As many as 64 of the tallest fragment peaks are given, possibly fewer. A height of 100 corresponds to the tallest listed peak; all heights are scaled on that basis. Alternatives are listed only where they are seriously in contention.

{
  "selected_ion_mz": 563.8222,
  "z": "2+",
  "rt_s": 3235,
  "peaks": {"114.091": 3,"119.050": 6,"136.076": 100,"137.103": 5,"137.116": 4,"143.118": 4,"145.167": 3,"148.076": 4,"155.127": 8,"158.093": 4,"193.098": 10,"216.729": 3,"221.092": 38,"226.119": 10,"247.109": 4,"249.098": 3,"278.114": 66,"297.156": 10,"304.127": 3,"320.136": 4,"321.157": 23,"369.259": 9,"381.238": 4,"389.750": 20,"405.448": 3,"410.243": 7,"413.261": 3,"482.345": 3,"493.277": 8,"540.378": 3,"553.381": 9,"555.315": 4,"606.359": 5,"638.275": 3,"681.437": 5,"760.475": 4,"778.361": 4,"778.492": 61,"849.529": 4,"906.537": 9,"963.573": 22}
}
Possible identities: {"YGGAPQALTLK[+8.0142]": 0.99}
Modified residues: a heavy SILAC label on K11
Chemical formula: C45[13C]6H83N11[15N]2O15
Monoisotopic mass: 1125.6274 Da
Bond coverage: 9 of 10
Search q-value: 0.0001
Source protein: AP-2 complex subunit alpha-1 (AP2A1, O95782)
Neutral mass: 1125.630 Da
Order taken from the database: T9-L10
Ion assignments: 155.127 y1; 369.259 y3; 482.345 y4; 553.381 y5; 681.437 y6; 778.492 y7; 389.750 y7++; 849.529 y8; 963.573 y10; 221.092 b2; 278.114 b3; 137.116 y1-H2O; 760.475 y7-H2O; 381.238 y7-NH3++; 193.098 a2; 226.119 PQ internal; 297.156 APQ internal; 410.243 PQAL internal; 136.076 imm. Y

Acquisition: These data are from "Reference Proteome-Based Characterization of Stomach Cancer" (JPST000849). This one is from Homo sapiens. Gastric cancer cell lysates mixed with a heavy SILAC-labelled reference proteome, digested, peptides fractionated, and fractions analysed by LC-MS/MS on a Q Exactive. Conditions of this sample: strain: MKN-74; material: cells; health: stomach cancer; fraction: fraction 7. The digesting enzyme was trypsin. Instrument: Q Exactive; fragmentation: HCD.